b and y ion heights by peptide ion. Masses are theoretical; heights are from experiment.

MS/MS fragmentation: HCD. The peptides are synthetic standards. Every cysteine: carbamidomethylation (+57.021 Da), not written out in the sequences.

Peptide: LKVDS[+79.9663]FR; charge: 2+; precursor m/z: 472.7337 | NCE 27
175.119 : 14.00 y1
242.186 : 50.98 b2
322.187 : 30.00 y2
341.255 : 13.00 b3
416.192 : 62.99 y6^2+
456.282 : 6.00 b4
489.186 : 10.00 y3
604.213 : 17.00 y4
703.281 : 100.00 y5
831.376 : 8.00 y6

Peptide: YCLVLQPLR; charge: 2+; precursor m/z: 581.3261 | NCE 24
175.119 : 5.00 y1
324.101 : 75.00 b2
385.256 : 34.01 y3
419.779 : 1.00 y7^2+
437.185 : 43.99 b3
499.794 : 14.00 y8^2+
513.314 : 31.01 y4
536.254 : 18.99 b4
626.398 : 70.02 y5
649.338 : 8.00 b5
725.467 : 58.98 y6
777.396 : 7.00 b6
838.551 : 100.00 y7
987.533 : 1.00 b8
998.582 : 7.00 y8

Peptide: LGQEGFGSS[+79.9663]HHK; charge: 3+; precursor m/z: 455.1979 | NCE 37
147.113 : 38.99 y1
171.113 : 46.00 b2
284.172 : 100.00 y2
299.171 : 12.00 b3
421.231 : 64.99 y3
468.690 : 5.00 y8^2+
485.235 : 6.00 b5
588.229 : 6.00 y4
675.261 : 8.00 y5
732.282 : 18.99 y6
879.351 : 6.00 y7
936.372 : 14.00 y8

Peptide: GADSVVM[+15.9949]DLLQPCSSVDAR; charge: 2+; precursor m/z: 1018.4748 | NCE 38
129.066 : 5.00 b2
175.119 : 18.01 y1
244.093 : 8.00 b3
246.156 : 77.98 y2
331.125 : 9.00 b4
361.183 : 7.00 y3
430.193 : 9.00 b5
460.251 : 3.00 y4
529.262 : 4.00 b6
547.283 : 5.00 y5
634.315 : 6.00 y6
791.324 : 1.00 b8
794.346 : 4.00 y7
891.399 : 100.00 y8
1019.457 : 18.99 y9
1132.542 : 21.00 y10
1245.626 : 11.00 y11
1360.653 : 11.00 y12

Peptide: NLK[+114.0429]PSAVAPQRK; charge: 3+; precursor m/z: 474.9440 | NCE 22
228.134 : 11.00 b2
264.666 : 13.00 y4^2+
300.185 : 9.00 y5^2+
349.719 : 4.00 y6^2+
363.201 : 2.00 b6^2+
385.238 : 1.00 y7^2+
412.735 : 6.00 b7^2+
448.253 : 4.00 b8^2+
470.272 : 25.00 b3
477.280 : 100.00 y9^2+
528.325 : 41.99 y4
598.349 : 74.02 y10^2+
599.362 : 25.00 y5
654.891 : 8.00 y11^2+
698.431 : 3.00 y6
725.394 : 9.00 b6
824.462 : 7.00 b7
856.500 : 1.00 y8
895.500 : 3.00 b8

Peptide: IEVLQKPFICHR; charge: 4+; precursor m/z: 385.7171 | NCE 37
175.119 : 46.00 y1
236.608 : 1.00 y3^2+
243.134 : 18.99 b2
277.143 : 2.00 y6^3+
312.178 : 16.00 y2
342.202 : 4.00 b3
366.684 : 3.00 y5^2+
415.211 : 14.00 y6^2+
472.209 : 37.99 y3
479.258 : 5.00 y7^2+
585.293 : 28.00 y4
732.361 : 29.00 y5
829.414 : 100.00 y6
957.509 : 8.00 y7
1085.567 : 1.00 y8